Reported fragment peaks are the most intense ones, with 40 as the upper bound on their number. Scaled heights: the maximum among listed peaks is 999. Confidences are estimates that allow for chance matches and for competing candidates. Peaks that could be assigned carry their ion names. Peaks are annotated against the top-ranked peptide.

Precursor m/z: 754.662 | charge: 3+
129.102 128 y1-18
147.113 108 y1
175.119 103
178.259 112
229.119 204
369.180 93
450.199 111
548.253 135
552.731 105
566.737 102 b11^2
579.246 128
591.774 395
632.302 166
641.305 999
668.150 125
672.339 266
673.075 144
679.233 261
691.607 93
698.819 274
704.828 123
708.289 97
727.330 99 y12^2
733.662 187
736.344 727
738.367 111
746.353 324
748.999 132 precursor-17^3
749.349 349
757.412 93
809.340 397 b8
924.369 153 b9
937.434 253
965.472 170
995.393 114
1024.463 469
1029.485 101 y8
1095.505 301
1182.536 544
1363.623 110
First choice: GGGHHSFEDAHTPM[+15.9949]LQM[+15.9949]YSK, probability 90%
PTMs: oxidation on M14 and oxidation on M17 | Molecular formula: C96H140N28O32S2 | Calculated monoisotopic mass: 2260.9630 Da | Intensity explained: 14% | Cleavages seen: 5 of 19 | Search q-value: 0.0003

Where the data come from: Proteins were digested with trypsin. Dissociation method: HCD.